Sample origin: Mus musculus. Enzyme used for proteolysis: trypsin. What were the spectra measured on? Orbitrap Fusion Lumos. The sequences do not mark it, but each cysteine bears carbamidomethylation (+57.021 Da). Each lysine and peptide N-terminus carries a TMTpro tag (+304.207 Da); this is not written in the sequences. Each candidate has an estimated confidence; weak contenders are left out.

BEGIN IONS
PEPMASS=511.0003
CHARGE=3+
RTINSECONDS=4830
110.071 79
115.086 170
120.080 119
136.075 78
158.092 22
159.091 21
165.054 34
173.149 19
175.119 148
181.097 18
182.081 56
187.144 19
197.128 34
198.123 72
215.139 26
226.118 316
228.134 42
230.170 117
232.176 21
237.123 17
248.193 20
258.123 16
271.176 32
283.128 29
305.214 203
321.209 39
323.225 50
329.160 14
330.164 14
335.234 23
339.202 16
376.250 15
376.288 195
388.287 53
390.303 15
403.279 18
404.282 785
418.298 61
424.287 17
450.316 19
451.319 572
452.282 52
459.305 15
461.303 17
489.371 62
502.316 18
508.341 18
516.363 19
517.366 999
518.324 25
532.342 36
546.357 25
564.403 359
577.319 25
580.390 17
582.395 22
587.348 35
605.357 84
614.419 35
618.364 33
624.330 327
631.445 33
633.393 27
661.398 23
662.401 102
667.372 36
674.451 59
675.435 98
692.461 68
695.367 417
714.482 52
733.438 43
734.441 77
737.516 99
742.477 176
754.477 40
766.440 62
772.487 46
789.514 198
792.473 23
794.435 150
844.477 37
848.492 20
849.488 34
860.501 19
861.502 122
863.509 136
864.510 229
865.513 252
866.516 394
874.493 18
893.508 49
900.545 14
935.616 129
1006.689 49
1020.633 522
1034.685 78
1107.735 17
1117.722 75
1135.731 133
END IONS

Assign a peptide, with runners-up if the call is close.
VIPQPQIK
Reliability: very strong, 99%

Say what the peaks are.
517.366 is b2, 404.282 is b1, 451.319 is y1, 564.403 is y2, 305.214 is whole tag, 789.514 is y4, 376.288 is a1, 742.477 is b4, 675.435 is y3-NH3, 692.461 is y3, 489.371 is a2, 674.451 is y3-H2O, 714.482 is a4, 772.487 is y4-NH3, 614.419 is b3, 339.202 is internal IPQ, 900.545 is y5-NH3